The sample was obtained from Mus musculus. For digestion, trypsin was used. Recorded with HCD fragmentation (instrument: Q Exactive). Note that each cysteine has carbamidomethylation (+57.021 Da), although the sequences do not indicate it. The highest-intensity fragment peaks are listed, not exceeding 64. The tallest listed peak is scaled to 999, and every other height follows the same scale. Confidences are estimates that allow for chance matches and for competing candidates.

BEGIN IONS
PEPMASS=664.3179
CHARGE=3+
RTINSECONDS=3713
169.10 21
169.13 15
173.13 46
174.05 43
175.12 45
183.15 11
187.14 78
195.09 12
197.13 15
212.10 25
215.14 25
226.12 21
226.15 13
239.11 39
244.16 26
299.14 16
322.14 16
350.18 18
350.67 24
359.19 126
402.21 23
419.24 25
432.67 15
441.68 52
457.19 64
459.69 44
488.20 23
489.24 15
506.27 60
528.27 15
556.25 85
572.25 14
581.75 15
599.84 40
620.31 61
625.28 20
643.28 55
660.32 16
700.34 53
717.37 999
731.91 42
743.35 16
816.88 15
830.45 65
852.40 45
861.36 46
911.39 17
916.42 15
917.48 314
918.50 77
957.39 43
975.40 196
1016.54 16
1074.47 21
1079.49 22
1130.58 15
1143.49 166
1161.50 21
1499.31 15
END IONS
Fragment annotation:
y1: 175.12
y3: 419.24
y4: 506.27
y5: 620.31
y6: 717.37
y6++: 359.19
y7: 830.45
y8: 917.48
y9: 1016.54
y11: 1130.58
b2: 239.11
b4: 457.19
b5: 556.25
b6: 643.28
b6++: 322.14
b7: 861.36
b8++: 459.69
b9: 975.40
b9++: 488.20
b10: 1074.47
b11: 1161.50
b14++: 743.35
y3-NH3: 402.21
y4-NH3: 489.24
y6-NH3: 700.34
y6-H2O++: 350.18
y6-NH3++: 350.67
b6-H2O: 625.28
b9-CH4SO: 911.39
b9-H2O: 957.39
b11-H2O: 1143.49
b11-H2O++: 572.25
int PN: 212.10
int PNS: 299.14
Likeliest peptide: HTAM[Oxidation]VSW[Dioxidation]GGVSIPNSPFR
Reliability: strong
Chemical formula: C87H131N25O27S
Matched intensity: 80%
Cleavages seen: 14 of 17
From protein: Filamin-A (Flna, Q8BTM8)
Protein's organism: Mus musculus
Order not shown by the fragments: H1-T2, A3-M4, P16-F17